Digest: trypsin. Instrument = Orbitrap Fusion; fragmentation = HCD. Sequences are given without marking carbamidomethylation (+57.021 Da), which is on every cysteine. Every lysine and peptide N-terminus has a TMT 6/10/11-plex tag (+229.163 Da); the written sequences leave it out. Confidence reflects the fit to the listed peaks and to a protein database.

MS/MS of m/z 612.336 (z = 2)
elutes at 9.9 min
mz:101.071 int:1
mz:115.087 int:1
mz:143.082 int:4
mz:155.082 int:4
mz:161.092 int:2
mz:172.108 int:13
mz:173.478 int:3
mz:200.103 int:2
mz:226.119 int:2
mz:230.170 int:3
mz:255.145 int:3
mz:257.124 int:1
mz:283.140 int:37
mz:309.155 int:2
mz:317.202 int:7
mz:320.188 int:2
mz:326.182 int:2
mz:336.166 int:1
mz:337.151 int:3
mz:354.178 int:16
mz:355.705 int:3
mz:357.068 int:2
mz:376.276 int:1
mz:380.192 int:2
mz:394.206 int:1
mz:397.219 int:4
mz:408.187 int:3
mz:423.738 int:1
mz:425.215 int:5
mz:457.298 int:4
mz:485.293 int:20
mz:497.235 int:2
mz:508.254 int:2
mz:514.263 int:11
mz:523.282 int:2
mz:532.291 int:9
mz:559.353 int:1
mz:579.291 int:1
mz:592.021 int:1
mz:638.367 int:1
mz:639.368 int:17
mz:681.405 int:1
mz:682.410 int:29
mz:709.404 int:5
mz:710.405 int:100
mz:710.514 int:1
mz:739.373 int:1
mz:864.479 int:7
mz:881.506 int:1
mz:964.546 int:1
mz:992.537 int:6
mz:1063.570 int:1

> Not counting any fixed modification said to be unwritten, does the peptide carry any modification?
No modification to report.

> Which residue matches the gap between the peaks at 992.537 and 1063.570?
The gap comes to 71.033. The residue that fits is alanine (A), residue mass 71.037.

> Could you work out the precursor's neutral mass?
Using (m/z − 1.00728) × 2, the mass is 1222.657 Da.

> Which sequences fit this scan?
SPAPGAPGQAAA, probability 99%

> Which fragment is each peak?
m/z 161.092: y2
m/z 514.263: y6
m/z 739.373: y9
m/z 317.202: b1
m/z 485.293: b3
m/z 639.368: b5
m/z 710.405: b6
m/z 864.479: b8
m/z 992.537: b9
m/z 1063.570: b10
m/z 143.082: y2-H2O
m/z 497.235: y6-NH3
m/z 457.298: a3
m/z 682.410: a6
m/z 964.546: a9
m/z 155.082: int PG
m/z 172.108: int QA-CO
m/z 200.103: int QA
m/z 226.119: int APG
m/z 257.124: int GQA
m/z 283.140: int PGQ
m/z 354.178: int APGQ
m/z 380.192: int PGAPG
m/z 394.206: int PAPGA
m/z 425.215: int PGQAA
m/z 508.254: int PGAPGQ
m/z 101.071: immonium Q
m/z 230.170: cleaved tag

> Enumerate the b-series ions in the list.
b1, b3, b5, b6, b8, b9 and b10.

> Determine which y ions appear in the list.
y2, y6 and y9.

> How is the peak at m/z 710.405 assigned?
What appears at m/z 710.405 is b6, namely the first 6 residues (SPAPGA), charge 1+.

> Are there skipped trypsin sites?
Zero missed sites.